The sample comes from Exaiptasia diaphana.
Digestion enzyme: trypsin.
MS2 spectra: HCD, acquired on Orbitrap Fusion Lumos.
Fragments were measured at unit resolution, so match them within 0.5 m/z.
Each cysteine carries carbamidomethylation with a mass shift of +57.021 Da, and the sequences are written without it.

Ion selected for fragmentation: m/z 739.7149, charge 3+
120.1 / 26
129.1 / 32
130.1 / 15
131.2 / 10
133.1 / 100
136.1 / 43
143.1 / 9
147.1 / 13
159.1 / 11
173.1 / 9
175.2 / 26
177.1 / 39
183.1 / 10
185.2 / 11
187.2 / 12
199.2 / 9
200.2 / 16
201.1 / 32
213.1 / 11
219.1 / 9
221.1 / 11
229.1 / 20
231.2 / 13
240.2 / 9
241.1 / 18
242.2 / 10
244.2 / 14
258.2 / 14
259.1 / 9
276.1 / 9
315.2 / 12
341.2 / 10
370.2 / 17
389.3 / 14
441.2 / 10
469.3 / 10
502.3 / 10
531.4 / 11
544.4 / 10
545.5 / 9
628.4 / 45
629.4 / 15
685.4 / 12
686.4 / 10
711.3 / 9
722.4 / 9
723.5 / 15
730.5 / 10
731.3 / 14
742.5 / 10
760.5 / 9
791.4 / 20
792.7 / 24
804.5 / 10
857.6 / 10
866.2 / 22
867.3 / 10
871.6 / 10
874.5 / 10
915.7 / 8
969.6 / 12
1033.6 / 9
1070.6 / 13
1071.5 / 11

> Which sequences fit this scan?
{"EEEVFTLNGKYEYLILEK": 0.99}

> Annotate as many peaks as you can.
147.1 y1, 276.1 y2, 389.3 y3, 502.3 y4, 1070.6 y8, 628.4 y10 2+, 685.4 y11 2+, 792.7 y13 2+, 866.2 y14 2+, 915.7 y15 2+, 129.1 y1-H2O, 258.2 y2-H2O, 760.5 y6-H2O, 241.1 b2-H2O, 370.2 b3-H2O, 469.3 b4-H2O, 231.2 a2, 120.1 imm(F), 136.1 imm(Y), 1071.5 y8 isotope

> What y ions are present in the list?
y1, y2, y3, y4, y8, y10, y11, y13, y14 and y15.

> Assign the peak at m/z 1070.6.
Ion y8 is the peak at m/z 1070.6: the last 8 residues (YEYLILEK), charge 1+.